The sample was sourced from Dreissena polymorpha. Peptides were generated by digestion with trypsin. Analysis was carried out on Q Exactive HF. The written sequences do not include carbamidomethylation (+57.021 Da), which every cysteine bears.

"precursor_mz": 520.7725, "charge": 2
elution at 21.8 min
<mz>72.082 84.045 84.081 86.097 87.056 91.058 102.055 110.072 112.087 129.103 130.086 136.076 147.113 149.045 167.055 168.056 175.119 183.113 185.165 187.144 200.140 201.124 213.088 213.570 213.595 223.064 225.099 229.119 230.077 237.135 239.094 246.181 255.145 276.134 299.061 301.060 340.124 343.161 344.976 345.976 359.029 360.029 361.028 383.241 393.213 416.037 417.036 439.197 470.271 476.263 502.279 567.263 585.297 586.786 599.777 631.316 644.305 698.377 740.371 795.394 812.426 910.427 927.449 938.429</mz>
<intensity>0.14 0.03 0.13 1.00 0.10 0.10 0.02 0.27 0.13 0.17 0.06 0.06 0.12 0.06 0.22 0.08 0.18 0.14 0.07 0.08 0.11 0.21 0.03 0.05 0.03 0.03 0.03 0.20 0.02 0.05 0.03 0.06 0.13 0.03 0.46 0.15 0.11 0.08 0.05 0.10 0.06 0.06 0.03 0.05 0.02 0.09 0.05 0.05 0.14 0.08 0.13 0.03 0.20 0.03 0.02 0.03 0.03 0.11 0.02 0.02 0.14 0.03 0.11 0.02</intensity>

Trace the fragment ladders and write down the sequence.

For precursor m/z 520.7725 and charge 2+: neutral mass 1039.530 Da.

y series read C-terminus first; origin at water plus a proton (19.018):
y1 147.113: +128.095 = K
y2 246.181: +99.068 = V
y3 383.241: +137.060 = H
y4 470.271: +87.030 = S
y5 585.297: +115.026 = D
y6 698.377: +113.080 = L/I
y7 812.426: +114.049 = N
y8 927.449: +115.023 = perhaps D
Subtracting the last y ion from MH+: 113.09 = L/I

From the N-terminus, the b series, with one proton (1.007) as its origin:
b2 229.119: +228.112 = possibly D + L/I, or E + V, or M + P (order not shown)
b3 343.161: +114.042 = N

Putting the steps together: L(115.023 Da)NLDSHVK. This is not a full sequence. I and L are not distinguished.

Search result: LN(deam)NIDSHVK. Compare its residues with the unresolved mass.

N(deam) accounts for the 115.023 gap (calc. 115.027).
Its calculated mass is 1039.530 Da, and the precursor gives 1039.530.

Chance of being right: 99%
Fragment annotation: 86.10 = imm(L/I); 110.07 = imm(H); 201.12 = a_2; 585.30 = y_5; 229.12 = b_2; 129.10 = y_1-H2O; 812.43 = y_7; 72.08 = imm(V); 470.27 = y_4; 84.08 = imm(K-NH3); 147.11 = y_1; 340.12 = internal DSH; 927.45 = y_8; 698.38 = y_6; 87.06 = imm(N); 343.16 = b_3; 130.09 = y_1-NH3; 246.18 = y_2; 237.14 = internal HV; 439.20 = internal DSHV; 383.24 = y_3; 225.10 = internal SH; 910.43 = y_8-NH3; 795.39 = y_7-NH3; 230.08 = internal N(deam)N